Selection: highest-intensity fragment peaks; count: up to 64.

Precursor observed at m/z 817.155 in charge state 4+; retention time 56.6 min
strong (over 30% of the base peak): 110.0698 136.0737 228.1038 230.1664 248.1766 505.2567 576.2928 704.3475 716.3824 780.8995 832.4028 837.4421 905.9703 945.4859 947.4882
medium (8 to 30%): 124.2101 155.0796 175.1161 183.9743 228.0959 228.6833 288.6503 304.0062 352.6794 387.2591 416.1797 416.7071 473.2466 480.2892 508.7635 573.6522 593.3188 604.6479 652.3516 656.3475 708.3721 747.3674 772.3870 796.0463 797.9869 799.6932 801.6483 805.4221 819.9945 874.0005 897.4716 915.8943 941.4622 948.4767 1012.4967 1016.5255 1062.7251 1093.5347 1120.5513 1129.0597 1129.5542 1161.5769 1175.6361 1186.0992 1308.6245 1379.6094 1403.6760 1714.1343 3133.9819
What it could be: {"(+229.16)-SGMAQQIAYEM(+15.99)HLEQQSEGELQK(+229.16)R": "almost certain"}
Mods: a TMT 6/10/11-plex tag on the N-terminus, oxidation on M11 and a TMT 6/10/11-plex tag on K23
Molecular formula: C132[13C]8H227N37[15N]2O46S2
Explained intensity: 55%
Bond coverage: 16 of 23
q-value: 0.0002
Measured neutral mass: 3264.591 Da
Stretches of unproven order: S1-M3, Y9-E10, S17-E18, G19-E20, L21-K23
Marked peaks: y(1) 175.1161; y(4)^2 387.2591; y(6)^2 480.2892; y(8) 1175.6361; y(9)^2 652.3516; y(10)^2 716.3824; y(11)^2 780.8995; y(12)^2 837.4421; y(13)^2 905.9703; b(3) 505.2567; b(4) 576.2928; b(5) 704.3475; b(6) 832.4028; b(7) 945.4859; b(8) 1016.5255; b(10) 1308.6245; y(11)-NH3^2 772.3870; b(9)-H2O 1161.5769; immonium H 110.0698; immonium Y 136.0737; cleaved tag 230.1664

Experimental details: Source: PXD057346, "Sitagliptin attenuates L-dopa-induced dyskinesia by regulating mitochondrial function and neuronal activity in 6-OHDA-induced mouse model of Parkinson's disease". In terms of species, the sample is from Mus musculus. Recorded for this sample: run type: fraction series; material: striatum; mixed conditions: vehicle + L-dopa and sitagliptin + L-dopa; fraction: fraction 11. Enzyme: trypsin. Tandem mass spectra were obtained on Orbitrap Exploris 240 by means of HCD fragmentation.